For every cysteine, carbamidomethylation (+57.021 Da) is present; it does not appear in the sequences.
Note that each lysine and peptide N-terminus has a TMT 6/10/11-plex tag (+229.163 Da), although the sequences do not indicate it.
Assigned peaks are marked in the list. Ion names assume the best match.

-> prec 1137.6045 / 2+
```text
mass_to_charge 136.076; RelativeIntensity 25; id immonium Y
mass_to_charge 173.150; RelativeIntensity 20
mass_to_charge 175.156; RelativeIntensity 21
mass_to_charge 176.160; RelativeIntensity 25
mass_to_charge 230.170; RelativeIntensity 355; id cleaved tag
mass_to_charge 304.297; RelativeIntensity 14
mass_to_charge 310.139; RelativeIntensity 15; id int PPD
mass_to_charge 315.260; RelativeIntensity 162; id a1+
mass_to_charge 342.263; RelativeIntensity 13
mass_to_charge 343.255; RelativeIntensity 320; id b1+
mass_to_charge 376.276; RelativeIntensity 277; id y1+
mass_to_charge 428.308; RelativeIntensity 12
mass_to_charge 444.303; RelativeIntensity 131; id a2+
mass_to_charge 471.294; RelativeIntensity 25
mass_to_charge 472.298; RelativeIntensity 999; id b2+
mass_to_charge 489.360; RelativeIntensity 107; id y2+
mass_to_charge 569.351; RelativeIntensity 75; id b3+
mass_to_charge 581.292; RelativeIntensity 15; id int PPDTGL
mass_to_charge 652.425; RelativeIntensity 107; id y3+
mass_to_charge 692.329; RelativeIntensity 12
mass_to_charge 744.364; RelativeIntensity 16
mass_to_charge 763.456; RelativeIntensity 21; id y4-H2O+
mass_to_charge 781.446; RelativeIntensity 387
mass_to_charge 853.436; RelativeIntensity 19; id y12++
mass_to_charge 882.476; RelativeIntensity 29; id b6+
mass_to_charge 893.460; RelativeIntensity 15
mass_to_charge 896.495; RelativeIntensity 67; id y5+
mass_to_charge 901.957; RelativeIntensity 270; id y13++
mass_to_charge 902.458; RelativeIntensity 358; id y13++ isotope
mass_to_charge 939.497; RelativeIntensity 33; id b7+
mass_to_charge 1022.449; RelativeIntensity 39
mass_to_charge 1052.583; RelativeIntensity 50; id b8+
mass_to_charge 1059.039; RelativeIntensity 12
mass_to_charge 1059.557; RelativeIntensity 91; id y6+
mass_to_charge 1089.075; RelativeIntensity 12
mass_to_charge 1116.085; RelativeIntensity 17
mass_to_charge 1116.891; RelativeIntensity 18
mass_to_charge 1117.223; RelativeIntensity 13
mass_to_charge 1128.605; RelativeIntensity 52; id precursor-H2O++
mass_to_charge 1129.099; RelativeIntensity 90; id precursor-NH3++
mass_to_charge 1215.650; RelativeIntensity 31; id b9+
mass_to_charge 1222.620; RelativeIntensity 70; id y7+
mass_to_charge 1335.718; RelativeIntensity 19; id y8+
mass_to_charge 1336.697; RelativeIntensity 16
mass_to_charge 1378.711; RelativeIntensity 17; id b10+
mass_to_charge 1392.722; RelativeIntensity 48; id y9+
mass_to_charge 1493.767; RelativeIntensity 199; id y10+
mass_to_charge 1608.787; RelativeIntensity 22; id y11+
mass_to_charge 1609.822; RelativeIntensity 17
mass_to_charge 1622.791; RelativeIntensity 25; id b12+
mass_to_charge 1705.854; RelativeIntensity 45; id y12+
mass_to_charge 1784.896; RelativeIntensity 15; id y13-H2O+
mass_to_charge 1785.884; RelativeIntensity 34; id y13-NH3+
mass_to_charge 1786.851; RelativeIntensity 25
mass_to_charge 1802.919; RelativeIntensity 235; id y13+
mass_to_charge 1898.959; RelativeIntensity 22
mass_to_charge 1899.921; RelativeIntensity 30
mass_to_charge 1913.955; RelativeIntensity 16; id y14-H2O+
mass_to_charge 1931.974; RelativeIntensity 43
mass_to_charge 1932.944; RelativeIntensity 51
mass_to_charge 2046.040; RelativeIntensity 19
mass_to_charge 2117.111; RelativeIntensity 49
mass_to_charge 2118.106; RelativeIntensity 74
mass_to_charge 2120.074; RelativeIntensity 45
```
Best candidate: IEPPDTGLYYDEYLK
Conf.: 99%
Competing matches: none
Modified residues: only the fixed ones | Monoisotopic mass: 2273.1873 Da | Share of listed intensity explained: 81% | Bond coverage: 13 of 14 | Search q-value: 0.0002 | Protein match: Nucleobindin-2 (Nucb2, Q9JI85) | Protein's organism: Rattus norvegicus

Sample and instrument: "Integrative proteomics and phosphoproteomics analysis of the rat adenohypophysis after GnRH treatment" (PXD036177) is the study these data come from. Origin (species): Rattus norvegicus. Experimental condition: material: adenohypophysis; multiplexed conditions: negative control and GnRH (gonadorelin) treated. Protease for the digest: trypsin. Spectra were acquired by HCD fragmentation; the instrument was Q Exactive HF.